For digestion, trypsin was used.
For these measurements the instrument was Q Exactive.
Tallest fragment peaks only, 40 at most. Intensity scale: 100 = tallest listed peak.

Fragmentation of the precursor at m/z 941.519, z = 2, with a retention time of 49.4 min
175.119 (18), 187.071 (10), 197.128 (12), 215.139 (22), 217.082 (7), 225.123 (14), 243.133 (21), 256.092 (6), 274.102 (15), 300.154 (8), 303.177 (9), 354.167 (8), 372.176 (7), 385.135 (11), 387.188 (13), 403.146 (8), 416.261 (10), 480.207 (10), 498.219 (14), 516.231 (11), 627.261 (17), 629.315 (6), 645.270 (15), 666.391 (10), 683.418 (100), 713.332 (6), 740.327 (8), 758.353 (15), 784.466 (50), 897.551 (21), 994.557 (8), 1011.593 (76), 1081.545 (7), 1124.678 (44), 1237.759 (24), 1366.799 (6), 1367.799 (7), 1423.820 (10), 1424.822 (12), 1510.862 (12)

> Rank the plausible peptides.
ELESGELINLTPGLLQR [0.99]

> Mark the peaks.
175.119 y1, 187.071 internal GE, 215.139 a2, 217.082 internal ES, 225.123 b2-H2O, 243.133 b2, 256.092 internal ESG-H2O, 274.102 internal ESG, 300.154 internal GEL, 303.177 y2, 354.167 b3-H2O, 372.176 b3, 387.188 internal LESG, 403.146 internal ESGE, 416.261 y3, 498.219 b5-H2O, 516.231 b5, 627.261 b6-H2O, 645.270 b6, 666.391 y6-NH3, 683.418 y6, 758.353 b7, 784.466 y7, 897.551 y8, 994.557 y9-NH3, 1011.593 y9, 1081.545 b10-NH3, 1124.678 y10, 1237.759 y11, 1366.799 y12, 1367.799 y12 iso1, 1423.820 y13, 1424.822 y13 iso1, 1510.862 y14